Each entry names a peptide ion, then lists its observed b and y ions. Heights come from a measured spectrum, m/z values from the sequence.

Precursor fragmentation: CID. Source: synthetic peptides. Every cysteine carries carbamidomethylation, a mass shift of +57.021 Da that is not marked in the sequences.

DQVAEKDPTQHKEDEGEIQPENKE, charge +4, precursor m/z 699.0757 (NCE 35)
244.093 8 b(2)+
276.155 1 y(2)+
308.650 14 y(5)++
336.172 1 b(6)++
343.161 5 b(3)+
372.680 3 y(6)++
390.198 4 y(3)+
414.198 1 b(4)+
417.198 1 b(11)+++
429.222 3 y(7)++
442.211 1 b(8)++
459.897 1 b(12)+++
492.735 1 b(9)++
493.743 1 y(8)++
502.911 1 b(13)+++
515.574 1 y(13)+++
519.241 2 y(4)+
522.254 1 y(9)++
541.253 1 b(14)+++
543.241 2 b(5)+
586.775 1 y(10)++
603.947 1 y(15)+++
616.294 100 y(5)+
625.294 1 b(11)++
637.629 1 y(16)+++
644.289 1 y(11)++
646.289 10 b(17)+++
669.980 79 y(17)+++
671.336 13 b(6)+
683.984 15 b(18)+++
708.322 1 y(18)+++
726.670 97 b(19)+++
744.352 7 y(6)+
751.021 3 y(19)+++
753.863 1 b(13)++
759.021 2 b(20)+++
772.857 1 y(13)++
786.363 41 b(7)+
794.035 3 y(20)+++
811.376 3 b(14)++
817.714 16 y(21)+++
840.049 8 b(22)+++
841.387 4 y(14)++
850.737 26 y(22)+++
857.436 4 y(7)+
875.898 3 b(15)++
883.416 17 b(8)+
904.408 8 b(16)++
905.416 5 y(15)++
968.930 38 b(17)++
984.463 1 b(9)+
986.479 1 y(8)+
1025.472 19 b(18)++
1043.500 1 y(9)+
1089.501 27 b(19)++
1112.522 1 b(10)+
1172.543 1 y(10)+
1226.067 1 y(21)++
1249.581 1 b(11)+
1259.570 1 b(22)++
1287.570 1 y(11)+

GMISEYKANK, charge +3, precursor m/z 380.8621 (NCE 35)
131.081 1 y(2)++
147.113 1 y(1)+
189.069 8 b(2)+
261.156 1 y(2)+
302.153 2 b(3)+
312.179 3 y(5)++
332.193 1 y(3)+
389.185 1 b(4)+
405.197 1 b(7)++
420.217 19 y(7)++
460.288 1 y(4)+
476.759 100 y(8)++
518.228 1 b(5)+
542.279 1 y(9)++
623.351 1 y(5)+
681.291 1 b(6)+
752.394 1 y(6)+
839.426 1 y(7)+

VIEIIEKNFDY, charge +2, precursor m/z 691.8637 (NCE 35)
213.160 7 b(2)+
297.108 17 y(2)+
342.202 19 b(3)+
408.182 1 y(6)++
413.258 1 b(7)++
444.177 5 y(3)+
455.286 29 b(4)+
464.724 1 y(7)++
470.279 1 b(8)++
521.266 1 y(8)++
543.813 4 b(9)++
558.219 5 y(4)+
568.370 21 b(5)+
585.787 4 y(9)++
601.327 100 b(10)++
642.330 1 y(10)++
686.314 2 y(5)+
697.413 5 b(6)+
815.357 42 y(6)+
825.508 8 b(7)+
928.441 37 y(7)+
939.551 14 b(8)+
1041.525 16 y(8)+
1086.619 34 b(9)+
1170.568 20 y(9)+
1201.646 40 b(10)+
1283.652 1 y(10)+

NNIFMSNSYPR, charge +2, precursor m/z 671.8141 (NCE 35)
229.093 15 b(2)+
272.172 24 y(2)+
342.177 43 b(3)+
362.175 1 y(6)++
427.695 1 y(7)++
435.235 15 y(3)+
489.246 12 b(4)+
501.229 1 y(8)++
522.267 7 y(4)+
557.771 13 y(9)++
614.793 4 y(10)++
620.286 13 b(5)+
636.310 11 y(5)+
707.318 4 b(6)+
723.342 30 y(6)+
821.361 3 b(7)+
854.383 37 y(7)+
908.393 8 b(8)+
1001.451 100 y(8)+
1071.456 13 b(9)+
1114.535 16 y(9)+
1168.509 1 b(10)+
1228.578 1 y(10)+

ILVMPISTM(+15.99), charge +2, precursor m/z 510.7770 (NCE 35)
166.053 10 y(1)+
227.175 8 b(2)+
267.101 10 y(2)+
326.244 16 b(3)+
354.133 20 y(3)+
457.284 58 b(4)+
467.217 4 y(4)+
554.337 3 b(5)+
564.270 100 y(5)+
667.421 24 b(6)+
695.310 10 y(6)+
754.453 11 b(7)+
794.379 7 y(7)+
855.501 12 b(8)+
907.463 1 y(8)+

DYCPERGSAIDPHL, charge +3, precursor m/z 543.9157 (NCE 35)
241.124 2 y(4)++
269.161 4 y(2)+
279.098 15 b(2)+
297.666 3 y(5)++
333.184 4 y(6)++
366.214 71 y(3)+
376.701 1 y(7)++
405.211 2 y(8)++
411.166 6 b(6)++
439.128 38 b(3)+
481.241 7 y(4)+
483.193 12 b(8)++
483.262 12 y(9)++
518.711 17 b(9)++
547.783 1 y(10)++
575.253 14 b(10)++
594.325 10 y(5)+
596.309 89 y(11)++
632.767 58 b(11)++
665.224 6 b(5)+
665.362 6 y(6)+
676.325 100 y(12)++
681.293 3 b(12)++
749.823 9 b(13)++
752.394 1 y(7)+
757.856 3 y(13)++
809.415 5 y(8)+
821.325 1 b(6)+
878.346 1 b(7)+
965.378 1 b(8)+
965.516 1 y(9)+
1036.415 2 b(9)+
1149.499 1 b(10)+

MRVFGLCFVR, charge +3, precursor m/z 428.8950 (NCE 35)
175.119 6 y(1)+
194.112 1 b(3)++
211.132 6 y(3)++
267.646 1 b(4)++
274.187 18 y(2)+
288.149 2 b(2)+
291.147 73 y(4)++
296.157 2 b(5)++
347.689 13 y(5)++
352.699 62 b(6)++
376.200 8 y(6)++
387.217 5 b(3)+
421.256 100 y(3)+
432.715 1 b(7)++
449.734 3 y(7)++
499.268 2 y(8)++
506.249 13 b(8)++
534.286 6 b(4)+
555.783 6 b(9)++
577.319 7 y(9)++
581.286 99 y(4)+
591.307 19 b(5)+
694.370 2 y(5)+
704.391 37 b(6)+
751.392 5 y(6)+
864.422 4 b(7)+
898.460 1 y(7)+
997.529 1 y(8)+
1011.490 1 b(8)+

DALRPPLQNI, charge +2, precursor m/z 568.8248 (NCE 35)
187.071 2 b(2)+
246.145 6 y(2)+
277.158 1 b(5)++
300.155 54 b(3)+
374.203 3 y(3)+
382.227 1 b(7)++
419.251 2 y(7)++
446.256 2 b(8)++
456.257 64 b(4)+
475.793 3 y(8)++
487.287 1 y(4)+
503.277 76 b(9)++
511.311 3 y(9)++
553.309 1 b(5)+
584.340 1 y(5)+
650.362 1 b(6)+
681.393 45 y(6)+
763.446 4 b(7)+
837.494 100 y(7)+
891.505 13 b(8)+
950.578 3 y(8)+
1005.548 3 b(9)+
1021.615 1 y(9)+

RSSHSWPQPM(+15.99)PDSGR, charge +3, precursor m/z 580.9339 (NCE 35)
166.090 1 b(3)++
175.119 2 y(1)+
232.140 2 y(2)+
234.619 1 b(4)++
244.140 13 b(2)+
266.130 1 y(5)++
278.135 3 b(5)++
319.172 13 y(3)+
331.172 3 b(3)+
371.175 24 b(6)++
388.174 58 y(7)++
419.701 6 b(7)++
434.199 2 y(4)+
452.203 3 y(8)++
468.231 14 b(4)+
483.731 68 b(8)++
500.729 83 y(9)++
531.252 44 y(5)+
532.257 21 b(9)++
555.263 20 b(5)+
593.769 9 y(10)++
605.775 16 b(10)++
637.285 3 y(11)++
678.288 4 y(6)+
711.815 24 b(12)++
741.343 100 b(6)+
749.331 5 y(13)++
755.331 4 b(13)++
775.340 93 y(7)+
783.841 1 b(14)++
792.847 2 y(14)++
838.395 1 b(7)+
903.399 4 y(8)+
966.454 27 b(8)+
1000.452 16 y(9)+
1063.507 1 b(9)+
1186.531 1 y(10)+
1210.542 1 b(10)+

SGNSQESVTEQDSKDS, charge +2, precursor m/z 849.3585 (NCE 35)
259.104 1 b(3)+
346.136 3 b(4)+
349.172 6 y(3)+
436.204 16 y(4)+
474.194 4 b(5)+
504.728 1 y(9)++
551.231 26 y(5)+
603.237 13 b(6)+
612.765 1 y(11)++
676.794 1 y(12)++
679.289 24 y(6)+
690.269 5 b(7)+
720.310 5 y(13)++
739.324 2 b(14)++
777.332 9 y(14)++
789.337 21 b(8)+
796.837 86 b(15)++
805.842 8 y(15)++
808.332 37 y(7)+
890.385 9 b(9)+
909.380 100 y(8)+
1008.448 16 y(9)+
1019.428 13 b(10)+
1095.480 54 y(10)+
1147.486 16 b(11)+
1224.523 29 y(11)+
1262.513 22 b(12)+
1349.545 10 b(13)+
1352.581 7 y(12)+
1439.613 6 y(13)+
1477.640 1 b(14)+